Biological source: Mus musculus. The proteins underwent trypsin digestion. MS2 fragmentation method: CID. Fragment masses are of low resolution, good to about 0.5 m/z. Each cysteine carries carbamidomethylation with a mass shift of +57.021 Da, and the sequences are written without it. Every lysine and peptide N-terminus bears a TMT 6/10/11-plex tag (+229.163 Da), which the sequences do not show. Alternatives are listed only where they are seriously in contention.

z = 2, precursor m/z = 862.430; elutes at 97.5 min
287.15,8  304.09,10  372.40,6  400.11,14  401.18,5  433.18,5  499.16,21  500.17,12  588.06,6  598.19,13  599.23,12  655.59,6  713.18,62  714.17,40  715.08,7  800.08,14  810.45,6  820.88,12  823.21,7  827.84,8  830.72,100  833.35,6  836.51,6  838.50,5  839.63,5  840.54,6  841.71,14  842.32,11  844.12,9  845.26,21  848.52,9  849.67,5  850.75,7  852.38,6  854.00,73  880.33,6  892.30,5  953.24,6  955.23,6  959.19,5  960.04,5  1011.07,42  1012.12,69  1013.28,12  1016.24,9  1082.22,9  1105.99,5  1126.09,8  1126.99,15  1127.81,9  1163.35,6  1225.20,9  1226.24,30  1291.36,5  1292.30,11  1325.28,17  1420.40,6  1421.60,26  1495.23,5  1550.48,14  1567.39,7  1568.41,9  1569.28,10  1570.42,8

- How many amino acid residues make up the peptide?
  Peptide length = 13 residues.

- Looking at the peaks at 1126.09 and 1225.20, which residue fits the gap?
  Difference 99.11, in line with valine (V) (residue mass 99.07).

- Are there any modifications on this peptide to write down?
  No reportable modification.

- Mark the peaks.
  304.09  y2
433.18  y3
880.33  y7
1011.07  y8
1126.09  y9
1225.20  y10
287.15  b1
400.11  b2
499.16  b3
598.19  b4
713.18  b5
844.12  b6
1291.36  b10
401.18  b2+i

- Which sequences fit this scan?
  GLVVDMNGFEEER (confidence 0.99)

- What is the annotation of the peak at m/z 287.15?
  m/z 287.15 represents b1, namely the first residue (G), charge 1+.

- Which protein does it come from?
  Alanine--tRNA ligase, cytoplasmic (Aars1, Q8BGQ7), residues 433 to 445.

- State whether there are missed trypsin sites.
  The peptide contains none.

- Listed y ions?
  y2, y3, y7, y8, y9 and y10.